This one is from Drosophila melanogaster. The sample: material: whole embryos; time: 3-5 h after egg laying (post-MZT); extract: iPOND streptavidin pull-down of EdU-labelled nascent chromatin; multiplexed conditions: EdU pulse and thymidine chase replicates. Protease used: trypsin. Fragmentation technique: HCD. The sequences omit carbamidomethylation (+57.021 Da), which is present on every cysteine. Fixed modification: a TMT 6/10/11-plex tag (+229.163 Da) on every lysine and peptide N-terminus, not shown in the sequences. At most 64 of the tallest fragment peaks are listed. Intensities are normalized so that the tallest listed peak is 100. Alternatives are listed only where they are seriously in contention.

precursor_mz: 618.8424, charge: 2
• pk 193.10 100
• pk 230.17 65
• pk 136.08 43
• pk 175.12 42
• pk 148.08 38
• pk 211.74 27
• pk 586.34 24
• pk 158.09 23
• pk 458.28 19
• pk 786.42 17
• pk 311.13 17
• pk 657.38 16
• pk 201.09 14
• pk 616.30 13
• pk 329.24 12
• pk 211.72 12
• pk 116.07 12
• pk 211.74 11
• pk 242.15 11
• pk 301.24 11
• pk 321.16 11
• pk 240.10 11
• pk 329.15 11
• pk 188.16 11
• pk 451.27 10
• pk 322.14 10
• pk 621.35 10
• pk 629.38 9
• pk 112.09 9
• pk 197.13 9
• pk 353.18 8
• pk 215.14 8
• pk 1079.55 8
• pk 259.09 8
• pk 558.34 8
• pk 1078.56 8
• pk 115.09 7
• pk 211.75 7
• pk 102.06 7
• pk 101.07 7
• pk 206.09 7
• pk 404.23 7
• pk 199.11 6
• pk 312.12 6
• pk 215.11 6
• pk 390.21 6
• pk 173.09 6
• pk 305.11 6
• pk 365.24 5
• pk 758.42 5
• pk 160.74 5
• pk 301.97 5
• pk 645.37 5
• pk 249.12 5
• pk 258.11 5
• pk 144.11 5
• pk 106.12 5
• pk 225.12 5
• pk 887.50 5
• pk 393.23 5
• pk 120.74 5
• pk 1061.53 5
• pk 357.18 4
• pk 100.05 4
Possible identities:
1) VEQAELYR | 99%
Formula: C52[13C]4H90N13[15N]O17 | Theoretical neutral mass: 1235.6713 Da | Mass error: -0.8 ppm | Share of listed intensity explained: 45% | Bond coverage: 6 of 7 | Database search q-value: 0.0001 | Measured neutral mass: 1235.670 Da | Stretches of unproven order: L6-Y7
Peak identities: 101.07: immonium Q, 102.06: immonium E, 112.09: immonium R-NH3, 136.08: immonium Y, 158.09: y1-NH3, 175.12: y1, 230.17: tag ion, 301.24: a1, 311.13: int EQA-H2O, 321.16: y2-NH3, 329.15: int EQA, 329.24: b1, 390.21: y6^2, 451.27: y3, 458.28: b2, 558.34: a3, 586.34: b3, 629.38: a4, 657.38: b4, 758.42: a5, 786.42: b5